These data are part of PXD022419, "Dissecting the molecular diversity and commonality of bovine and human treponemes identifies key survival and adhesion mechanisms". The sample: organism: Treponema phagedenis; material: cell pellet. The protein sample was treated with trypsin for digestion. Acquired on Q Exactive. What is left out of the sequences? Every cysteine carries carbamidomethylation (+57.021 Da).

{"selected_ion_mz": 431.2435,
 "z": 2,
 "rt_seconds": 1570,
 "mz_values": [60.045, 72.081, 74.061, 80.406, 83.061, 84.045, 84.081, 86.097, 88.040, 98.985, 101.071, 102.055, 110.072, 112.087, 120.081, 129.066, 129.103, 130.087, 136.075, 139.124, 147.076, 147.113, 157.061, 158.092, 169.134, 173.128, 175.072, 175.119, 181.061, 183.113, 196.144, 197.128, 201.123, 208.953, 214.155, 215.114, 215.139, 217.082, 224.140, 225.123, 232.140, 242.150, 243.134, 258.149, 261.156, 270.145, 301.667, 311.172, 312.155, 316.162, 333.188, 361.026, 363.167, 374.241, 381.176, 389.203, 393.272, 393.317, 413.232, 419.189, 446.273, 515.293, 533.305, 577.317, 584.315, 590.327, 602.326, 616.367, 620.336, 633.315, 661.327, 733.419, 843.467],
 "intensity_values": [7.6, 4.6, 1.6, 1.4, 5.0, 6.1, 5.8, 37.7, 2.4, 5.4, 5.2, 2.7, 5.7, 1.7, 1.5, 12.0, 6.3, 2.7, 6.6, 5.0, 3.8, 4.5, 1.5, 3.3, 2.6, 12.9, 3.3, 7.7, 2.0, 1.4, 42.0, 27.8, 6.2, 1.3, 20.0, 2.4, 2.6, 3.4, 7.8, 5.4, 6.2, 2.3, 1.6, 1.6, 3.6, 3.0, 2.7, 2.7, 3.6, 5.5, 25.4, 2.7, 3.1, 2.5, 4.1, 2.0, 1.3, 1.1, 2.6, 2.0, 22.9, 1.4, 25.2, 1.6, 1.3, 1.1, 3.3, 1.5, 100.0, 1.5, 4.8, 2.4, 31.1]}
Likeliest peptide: QISSLTGR
Probability correct: 0.99
Precursor mass error: +1.0 ppm | Explained intensity: 66% | Bonds covered: 7 of 7 | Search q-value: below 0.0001 | Precursor neutral mass: 860.472 Da
Peak identities:
| m/z | ion |
|---|---|
| 60.045 | imm(S) |
| 74.061 | imm(T) |
| 84.045 | imm(Q-NH3) |
| 86.097 | imm(L/I) |
| 101.071 | a1 |
| 112.087 | imm(R-NH3) |
| 147.076 | internal-SS-CO |
| 157.061 | internal-SS-H2O |
| 158.092 | y1-NH3 |
| 173.128 | internal-IS-CO |
| 175.072 | internal-SS |
| 175.119 | y1 |
| 183.113 | internal-IS-H2O |
| 197.128 | internal-LT-H2O |
| 201.123 | internal-IS |
| 214.155 | a2 |
| 215.114 | y2-NH3 |
| 215.139 | internal-LT |
| 224.140 | b2-H2O |
| 225.123 | b2-NH3 |
| 232.140 | y2 |
| 242.150 | b2 |
| 258.149 | y5-H2O²⁺ |
| 301.667 | y6-H2O²⁺ |
| 311.172 | b3-H2O |
| 312.155 | b3-NH3 |
| 316.162 | y3-NH3 |
| 333.188 | y3 |
| 389.203 | internal-SSLT |
| 446.273 | y4 |
| 515.293 | y5-H2O |
| 533.305 | y5 |
| 602.326 | y6-H2O |
| 620.336 | y6 |
| 733.419 | y7 |